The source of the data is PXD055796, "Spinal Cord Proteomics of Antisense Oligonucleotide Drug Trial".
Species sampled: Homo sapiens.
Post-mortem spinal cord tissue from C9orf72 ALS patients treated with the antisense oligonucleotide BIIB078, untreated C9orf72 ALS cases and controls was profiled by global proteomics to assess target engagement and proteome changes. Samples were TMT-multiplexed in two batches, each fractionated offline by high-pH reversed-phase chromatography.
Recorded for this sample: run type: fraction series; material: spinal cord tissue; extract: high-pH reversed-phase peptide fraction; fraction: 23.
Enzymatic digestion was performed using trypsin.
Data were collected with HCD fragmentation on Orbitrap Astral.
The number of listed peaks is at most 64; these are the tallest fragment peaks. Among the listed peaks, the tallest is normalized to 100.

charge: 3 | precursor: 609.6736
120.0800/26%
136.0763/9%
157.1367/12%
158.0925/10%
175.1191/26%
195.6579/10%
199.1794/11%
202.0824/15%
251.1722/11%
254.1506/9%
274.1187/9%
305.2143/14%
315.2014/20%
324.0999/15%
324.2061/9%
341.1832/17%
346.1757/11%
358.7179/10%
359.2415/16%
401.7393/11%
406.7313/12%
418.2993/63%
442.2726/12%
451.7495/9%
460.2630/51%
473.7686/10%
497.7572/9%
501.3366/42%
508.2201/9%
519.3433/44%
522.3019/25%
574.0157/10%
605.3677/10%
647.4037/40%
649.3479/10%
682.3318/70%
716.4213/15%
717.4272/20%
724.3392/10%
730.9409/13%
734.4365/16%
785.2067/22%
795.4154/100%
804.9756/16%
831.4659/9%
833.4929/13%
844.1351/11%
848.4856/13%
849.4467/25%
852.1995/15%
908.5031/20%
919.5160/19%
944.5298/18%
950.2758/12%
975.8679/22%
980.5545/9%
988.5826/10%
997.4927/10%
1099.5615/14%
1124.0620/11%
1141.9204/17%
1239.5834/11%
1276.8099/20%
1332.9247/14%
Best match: (tmtpro)-ITQSNAILC(cam)YIAR
Posterior probability: 99%
Runners-up: none
Modified residues: a TMTpro tag on the N-terminus and carbamidomethylation on C9
Precursor mass error: -3.0 ppm
Intensity explained: 49%
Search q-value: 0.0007
Measured neutral mass: 1825.999 Da
Identified fragments: y6 = 795.4154 | y5 = 682.3318 | b1 = 418.2993 | b2 = 519.3433 | b2-18 = 501.3366 | b3 = 647.4037 | y1 = 175.1191 | y4 = 522.3019 | y7 = 908.5031 | b6 = 919.5160 | b4 = 734.4365 | y3 = 359.2415 | internal SN = 202.0824 | internal C(cam)Y = 324.0999 | b4-18 = 716.4213 | tag ion = 305.2143 | b5 = 848.4856 | y1-17 = 158.0925 | b5-17 = 831.4659 | imm. Y = 136.0763 | internal C(cam)YIA = 508.2201